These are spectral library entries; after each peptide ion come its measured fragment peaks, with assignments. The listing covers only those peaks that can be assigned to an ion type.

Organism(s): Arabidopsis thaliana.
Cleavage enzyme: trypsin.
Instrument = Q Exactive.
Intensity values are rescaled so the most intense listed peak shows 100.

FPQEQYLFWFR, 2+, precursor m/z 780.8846
120.081  100 imm F
136.076  35 imm Y
158.092  6 y1-NH3
159.091  16 imm W
175.119  35 y1
198.122  5 internal-PQ-CO
217.133  15 a2
226.119  29 internal-PQ
245.129  6 b2
322.187  6 y2
355.159  13 internal-PQE
508.264  13 y3
655.336  23 y4
768.423  14 y5
931.481  22 y6
1059.538  23 y7
1188.581  37 y8
1299.626  15 y9-NH3
1316.645  27 y9
Confidence: almost certain, 99%